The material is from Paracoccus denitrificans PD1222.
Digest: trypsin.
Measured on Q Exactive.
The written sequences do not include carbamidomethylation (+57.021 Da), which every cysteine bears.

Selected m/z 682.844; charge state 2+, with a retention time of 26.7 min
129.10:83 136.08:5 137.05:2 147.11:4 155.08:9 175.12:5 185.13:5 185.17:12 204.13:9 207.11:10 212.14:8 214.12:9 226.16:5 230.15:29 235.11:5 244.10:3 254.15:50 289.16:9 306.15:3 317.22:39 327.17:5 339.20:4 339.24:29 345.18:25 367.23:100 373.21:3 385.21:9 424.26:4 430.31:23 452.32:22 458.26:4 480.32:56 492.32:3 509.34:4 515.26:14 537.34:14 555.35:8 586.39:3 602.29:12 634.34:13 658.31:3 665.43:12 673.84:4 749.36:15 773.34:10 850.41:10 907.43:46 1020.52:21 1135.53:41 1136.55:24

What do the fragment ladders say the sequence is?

For precursor m/z 682.844 and charge 2+: neutral mass 1363.673 Da.

y fragments, read from the C-terminus, starting with one water and one proton (19.018):
y1 175.12: +156.10 = R
y2 289.16: +114.04 = N
y4 515.26: +226.10 = a gap that could be E + P
y5 602.29: +87.03 = S
y6 749.36: +147.07 = F
y7 850.41: +101.05 = T
y8 907.43: +57.02 = G
y9 1020.52: +113.09 = L/I
y10 1135.53: +115.01 = D
Beyond the last y ion, up to the whole peptide (MH+): 229.15 = a gap that could be K + T

b series, read from the N-terminus, starting from a proton (1.007):
b2 230.15: +229.14 = a gap that could be K + T
b3 345.18: +115.03 = D
b4 458.26: +113.08 = L/I

From these steps alone: {229.14}DLGTFS{226.10}NR. Any L could be I.

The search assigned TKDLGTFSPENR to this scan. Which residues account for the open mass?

The gap of 229.14 is TK, calculated 229.143.
The gap of 226.10 is PE, calculated 226.095.
Peptide mass: 1363.673 Da (calculated).

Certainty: 99%
Identified fragments:
y1	175.12
b2-H2O	212.14
b2	230.15
y2	289.16
int GTF	306.15
b3-H2O	327.17
b3	345.18
b4	458.26
y4	515.26
y5	602.29
parent-H2O^2	673.84
y6	749.36
y7	850.41
y8	907.43
y9	1020.52
y10	1135.53